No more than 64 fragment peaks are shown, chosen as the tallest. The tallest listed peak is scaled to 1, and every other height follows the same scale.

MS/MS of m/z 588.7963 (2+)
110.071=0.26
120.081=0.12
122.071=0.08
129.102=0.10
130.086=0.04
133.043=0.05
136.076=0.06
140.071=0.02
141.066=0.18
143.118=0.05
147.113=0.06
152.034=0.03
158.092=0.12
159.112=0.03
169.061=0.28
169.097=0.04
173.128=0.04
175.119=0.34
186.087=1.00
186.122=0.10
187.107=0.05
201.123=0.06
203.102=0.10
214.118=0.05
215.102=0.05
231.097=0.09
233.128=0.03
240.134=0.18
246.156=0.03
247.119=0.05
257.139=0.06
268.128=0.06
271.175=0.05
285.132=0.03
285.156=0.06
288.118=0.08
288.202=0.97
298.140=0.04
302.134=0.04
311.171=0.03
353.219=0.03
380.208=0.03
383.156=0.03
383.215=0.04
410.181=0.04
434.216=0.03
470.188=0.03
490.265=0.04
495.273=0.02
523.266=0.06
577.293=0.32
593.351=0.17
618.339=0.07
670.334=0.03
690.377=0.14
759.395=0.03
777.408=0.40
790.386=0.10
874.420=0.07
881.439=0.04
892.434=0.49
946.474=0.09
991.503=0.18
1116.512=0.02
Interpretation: ANVDSISSDIR [almost certain]
Formula: C47H81N15O20; Precursor error: -0.2 ppm; Explained intensity: 66%; Peptide ends: one end was not made by the enzyme
Annotated peaks:
175.119 → y1
288.202 → y2
490.265 → y4
577.293 → y5
690.377 → y6
777.408 → y7
892.434 → y8
991.503 → y9
186.087 → b2
285.156 → b3
271.175 → y2-NH3
759.395 → y7-H2O
874.420 → y8-H2O
169.061 → b2-NH3
268.128 → b3-NH3
383.156 → b4-NH3
470.188 → b5-NH3
158.092 → a2
173.128 → internal SI-CO
186.122 → internal NV-CO
187.107 → internal VD-CO
201.123 → internal SI
214.118 → internal NV
215.102 → internal VD
302.134 → internal VDS

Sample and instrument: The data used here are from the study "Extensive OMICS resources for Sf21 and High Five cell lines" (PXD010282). The study's record names Spodoptera frugiperda and Trichoplusia ni. Sample conditions: strain: Sf21; material: cells; extract: tryptic peptides, high pH reversed-phase prefractionated; method: MaxQuant Andromeda peak list, HCD FTMS. Proteolytic enzyme: trypsin. Fragment m/z values are singly charged equivalents where a charge could be assigned, and as recorded otherwise.